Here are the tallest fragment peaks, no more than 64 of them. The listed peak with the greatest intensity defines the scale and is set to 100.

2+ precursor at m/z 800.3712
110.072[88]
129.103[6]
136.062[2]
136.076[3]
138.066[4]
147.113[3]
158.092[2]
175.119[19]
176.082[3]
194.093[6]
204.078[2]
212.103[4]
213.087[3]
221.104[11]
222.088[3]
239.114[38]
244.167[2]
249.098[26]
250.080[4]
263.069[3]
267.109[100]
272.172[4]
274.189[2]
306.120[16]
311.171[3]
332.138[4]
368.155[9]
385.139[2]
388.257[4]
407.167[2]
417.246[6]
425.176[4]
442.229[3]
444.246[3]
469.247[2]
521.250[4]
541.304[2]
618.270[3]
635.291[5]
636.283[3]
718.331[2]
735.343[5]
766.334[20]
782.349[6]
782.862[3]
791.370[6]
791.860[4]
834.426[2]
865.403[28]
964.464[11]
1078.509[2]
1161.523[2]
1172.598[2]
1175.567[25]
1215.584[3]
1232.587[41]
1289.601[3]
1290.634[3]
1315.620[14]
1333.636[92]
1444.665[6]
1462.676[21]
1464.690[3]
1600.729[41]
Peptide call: HETGPNVVMNC(cam)SVR, 99%
Molecular formula: C64H106N22O22S2; Precursor mass error: -0.9 ppm; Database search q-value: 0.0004; Order taken from the database: C11-S12
Ion assignments: 267.109 (b2), 1333.636 (y12), 110.072 (imm H), 1232.587 (y11), 239.114 (a2), 865.403 (y7), 249.098 (b2-H2O), 1175.567 (y10), 1462.676 (y13), 766.334 (y6), 175.119 (y1), 1315.620 (y12-H2O), 964.464 (y8), 368.155 (b3), 791.370 (p-H2O(2+)), 1444.665 (y13-H2O), 635.291 (y5), 735.343 (b7), 521.250 (y4), 212.103 (internal PN), 425.176 (b4), 791.860 (p-NH3(2+)), 311.171 (internal PNV), 618.270 (b6-H2O), 158.092 (y1-NH3), 1078.509 (y9), 407.167 (b4-H2O), 274.189 (y2)

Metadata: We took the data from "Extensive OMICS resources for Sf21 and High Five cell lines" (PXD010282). Species listed for the study: Spodoptera frugiperda and Trichoplusia ni. Sample conditions: strain: Sf21; material: cells; extract: tryptic peptides, high pH reversed-phase prefractionated; method: MaxQuant Andromeda peak list, HCD FTMS. The proteins were cleaved with trypsin. These are deconvoluted peaks, so an ion of higher charge, the precursor included, can appear at its 1+ m/z.